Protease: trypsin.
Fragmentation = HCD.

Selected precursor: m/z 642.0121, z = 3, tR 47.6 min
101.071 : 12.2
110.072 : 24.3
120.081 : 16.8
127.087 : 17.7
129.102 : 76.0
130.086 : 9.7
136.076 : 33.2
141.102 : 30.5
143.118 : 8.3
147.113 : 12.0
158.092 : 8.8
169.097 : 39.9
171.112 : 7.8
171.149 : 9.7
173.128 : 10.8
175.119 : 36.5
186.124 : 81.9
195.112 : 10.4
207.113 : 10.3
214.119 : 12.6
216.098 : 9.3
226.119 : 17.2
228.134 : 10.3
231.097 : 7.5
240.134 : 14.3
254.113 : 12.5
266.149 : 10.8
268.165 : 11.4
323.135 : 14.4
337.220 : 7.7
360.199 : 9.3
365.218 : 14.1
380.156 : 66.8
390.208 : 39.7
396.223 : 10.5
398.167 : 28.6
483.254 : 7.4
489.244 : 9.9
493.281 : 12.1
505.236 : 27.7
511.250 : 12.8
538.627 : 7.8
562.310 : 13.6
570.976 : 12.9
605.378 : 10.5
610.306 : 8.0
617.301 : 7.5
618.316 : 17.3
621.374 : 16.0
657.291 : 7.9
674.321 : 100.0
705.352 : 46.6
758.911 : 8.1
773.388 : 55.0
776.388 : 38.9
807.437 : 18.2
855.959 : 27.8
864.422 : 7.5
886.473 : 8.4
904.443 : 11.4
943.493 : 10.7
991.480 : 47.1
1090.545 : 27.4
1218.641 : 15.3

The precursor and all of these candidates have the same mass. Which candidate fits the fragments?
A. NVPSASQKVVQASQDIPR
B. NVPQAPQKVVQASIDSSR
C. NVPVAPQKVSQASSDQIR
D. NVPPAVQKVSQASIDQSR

It's D: NVPPAVQKVSQASIDQSR. b and y ions matched: 4 for A, 4 for B, 12 for C and 14 for D.

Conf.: 99%
Peak annotations:
imm Q: 101.071
y1-NH3: 158.092
y1: 175.119
a2: 186.124
b2: 214.119
internal-PPA: 266.149
internal-PAV: 268.165
internal-VPPA: 365.218
y3: 390.208
internal-PAVQ: 396.223
y4: 505.236
y15+++: 538.627
y16+++: 570.976
y5: 618.316
internal-PPAVQK: 621.374
y6: 705.352
y14++: 758.911
y7: 776.388
y15++: 807.437
y16++: 855.959
y8: 904.443
y9: 991.480
y10: 1090.545
y11: 1218.641